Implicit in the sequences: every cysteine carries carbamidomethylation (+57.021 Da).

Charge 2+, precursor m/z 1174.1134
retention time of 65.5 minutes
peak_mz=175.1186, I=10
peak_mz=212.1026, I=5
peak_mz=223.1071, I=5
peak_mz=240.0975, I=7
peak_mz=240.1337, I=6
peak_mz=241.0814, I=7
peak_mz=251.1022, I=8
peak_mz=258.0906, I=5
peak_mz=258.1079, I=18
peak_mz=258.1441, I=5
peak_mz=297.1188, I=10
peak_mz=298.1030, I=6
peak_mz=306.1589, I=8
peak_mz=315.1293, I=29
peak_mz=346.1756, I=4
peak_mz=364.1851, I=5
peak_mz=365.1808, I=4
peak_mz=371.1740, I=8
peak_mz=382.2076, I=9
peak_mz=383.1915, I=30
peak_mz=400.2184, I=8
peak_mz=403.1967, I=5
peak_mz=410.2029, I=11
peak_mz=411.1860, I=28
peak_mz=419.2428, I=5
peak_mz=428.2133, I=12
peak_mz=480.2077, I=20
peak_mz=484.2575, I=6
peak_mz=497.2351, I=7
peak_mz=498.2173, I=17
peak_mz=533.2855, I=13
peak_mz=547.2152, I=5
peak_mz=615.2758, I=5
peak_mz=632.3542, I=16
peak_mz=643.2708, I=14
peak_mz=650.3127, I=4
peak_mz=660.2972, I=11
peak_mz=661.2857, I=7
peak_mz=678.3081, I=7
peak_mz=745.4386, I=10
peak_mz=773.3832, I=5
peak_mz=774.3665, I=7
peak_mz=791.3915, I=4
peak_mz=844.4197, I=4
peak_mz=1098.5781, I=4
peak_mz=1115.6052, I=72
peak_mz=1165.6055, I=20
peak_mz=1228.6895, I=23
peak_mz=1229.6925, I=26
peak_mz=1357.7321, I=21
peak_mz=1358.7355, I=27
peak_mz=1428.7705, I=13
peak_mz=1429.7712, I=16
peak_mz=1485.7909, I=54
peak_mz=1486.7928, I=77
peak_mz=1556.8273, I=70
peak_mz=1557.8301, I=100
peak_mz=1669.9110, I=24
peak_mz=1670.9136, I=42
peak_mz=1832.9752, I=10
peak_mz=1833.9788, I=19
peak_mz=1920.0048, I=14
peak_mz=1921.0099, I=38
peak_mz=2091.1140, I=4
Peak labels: 175.1186 -> y1 | 306.1589 -> y2 | 419.2428 -> y3 | 533.2855 -> y4 | 632.3542 -> y5 | 745.4386 -> y6 | 1115.6052 -> y9 | 1228.6895 -> y10 | 1357.7321 -> y11 | 1428.7705 -> y12 | 1485.7909 -> y13 | 1556.8273 -> y14 | 1669.9110 -> y15 | 1832.9752 -> y16 | 1920.0048 -> y17 | 258.1079 -> b2 | 315.1293 -> b3 | 428.2133 -> b4 | 678.3081 -> b6 | 791.3915 -> b7 | 1098.5781 -> y9-NH3 | 240.0975 -> b2-H2O | 241.0814 -> b2-NH3 | 297.1188 -> b3-H2O | 298.1030 -> b3-NH3 | 410.2029 -> b4-H2O | 411.1860 -> b4-NH3 | 497.2351 -> b5-H2O | 498.2173 -> b5-NH3 | 660.2972 -> b6-H2O | 661.2857 -> b6-NH3 | 773.3832 -> b7-H2O | 774.3665 -> b7-NH3 | 844.4197 -> b8-H2O | 400.2184 -> a4 | 650.3127 -> a6 | 1165.6055 -> parent-NH3++ | 223.1071 -> int(SY-CO) | 240.1337 -> int(GIS-H2O) | 251.1022 -> int(SY) | 258.0906 -> int(PC) | 258.1441 -> int(GIS) | 346.1756 -> int(ISY-H2O) | 364.1851 -> int(ISY) | 371.1740 -> int(LPC) | 484.2575 -> int(LPCL) | 1229.6925 -> y10 13C | 1358.7355 -> y11 13C | 1429.7712 -> y12 13C | 1486.7928 -> y13 13C | 1557.8301 -> y14 13C | 1670.9136 -> y15 13C | 1833.9788 -> y16 13C
What it could be:
  QEGISYIAGAELPCLIVNIMR | secure, 99%
Modifications: only the fixed ones; Theoretical neutral mass: 2346.2076 Da; Matched intensity: 87%; Backbone bonds with an ion: 17 of 20; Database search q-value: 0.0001; Protein match: 2-oxoglutarate ferredoxin oxidoreductase subunit alpha (SAMN05660923_01080, A0A1H2VD18); Position in protein: 86-106; Taxon: Tepidimicrobium xylanilyticum; Stretches of unproven order: Q1-E2, P13-L15

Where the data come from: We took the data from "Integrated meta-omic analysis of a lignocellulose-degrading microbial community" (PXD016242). The sample: organism: SEM1b microbial consortium (Ruminiclostridium thermocellum, Coprothermobacter proteolyticus, Methanothermobacter thermautotrophicus and others); material: cells from culture; medium: spruce cellulose medium; time: 13 h. Digested with trypsin. Fragment spectra were generated by HCD and measured on Q Exactive.